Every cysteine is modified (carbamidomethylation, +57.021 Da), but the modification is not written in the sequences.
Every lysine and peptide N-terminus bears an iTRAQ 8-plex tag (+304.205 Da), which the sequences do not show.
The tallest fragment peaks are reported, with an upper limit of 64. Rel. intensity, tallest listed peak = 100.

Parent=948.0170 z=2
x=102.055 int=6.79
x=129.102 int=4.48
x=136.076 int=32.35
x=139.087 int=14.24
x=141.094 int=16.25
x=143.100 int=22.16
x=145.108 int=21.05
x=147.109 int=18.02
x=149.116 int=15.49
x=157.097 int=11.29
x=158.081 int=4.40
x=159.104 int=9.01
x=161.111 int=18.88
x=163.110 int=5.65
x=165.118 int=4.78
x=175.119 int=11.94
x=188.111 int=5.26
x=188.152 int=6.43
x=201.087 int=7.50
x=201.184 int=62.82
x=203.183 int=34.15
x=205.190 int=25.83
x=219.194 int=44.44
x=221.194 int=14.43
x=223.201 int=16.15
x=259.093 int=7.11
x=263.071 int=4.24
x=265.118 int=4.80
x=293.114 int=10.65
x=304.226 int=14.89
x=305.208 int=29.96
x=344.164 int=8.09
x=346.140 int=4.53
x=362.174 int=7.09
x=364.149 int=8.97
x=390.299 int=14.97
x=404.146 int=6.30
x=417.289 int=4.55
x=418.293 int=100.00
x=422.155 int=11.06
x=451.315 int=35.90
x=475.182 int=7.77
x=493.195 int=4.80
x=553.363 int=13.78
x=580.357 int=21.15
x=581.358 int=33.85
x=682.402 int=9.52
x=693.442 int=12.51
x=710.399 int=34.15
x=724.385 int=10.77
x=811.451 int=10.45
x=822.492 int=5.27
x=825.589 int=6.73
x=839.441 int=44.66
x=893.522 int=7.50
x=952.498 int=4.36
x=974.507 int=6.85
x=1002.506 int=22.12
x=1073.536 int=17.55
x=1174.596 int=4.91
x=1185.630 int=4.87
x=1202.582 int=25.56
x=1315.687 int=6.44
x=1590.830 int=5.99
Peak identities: {"451.32": "y1 +K", "580.36": "y2 +E", "693.44": "y3 +I", "822.49": "y4 +E", "893.52": "y5 +A", "1185.63": "y7 +EY", "418.29": "b1 +L", "581.36": "b2 +Y", "710.40": "b3 +Q(deam)", "839.44": "b4 +E", "1002.51": "b5 +Y", "1073.54": "b6 +A", "1202.58": "b7 +E", "390.30": "a1", "553.36": "a2", "682.40": "a3", "811.45": "a4", "974.51": "a5", "1174.60": "a7", "201.09": "int AE", "259.09": "int Q(deam)E", "265.12": "int YQ(deam)-CO", "293.11": "int YQ(deam)", "346.14": "int EYA-H2O", "364.15": "int EYA", "404.15": "int YQ(deam)E-H2O", "422.16": "int YQ(deam)E", "102.06": "imm E", "136.08": "imm Y"}
Proposed sequence: LYQ(deam)EYAEIEK, 0.99
PTMs: deamidation on Q3
Chemical formula: C73[13C]14H135N17[15N]2O27
Precursor error: +0.5 ppm
Share of listed intensity explained: 51%
Cleavages seen: 9 of 9
Neutral mass: 1894.019 Da

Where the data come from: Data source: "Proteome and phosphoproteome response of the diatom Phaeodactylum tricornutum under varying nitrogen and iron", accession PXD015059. The biological source of the sample is Phaeodactylum tricornutum. Sample conditions: material: cells. Cleavage enzyme: trypsin. MS used: LTQ Orbitrap Velos.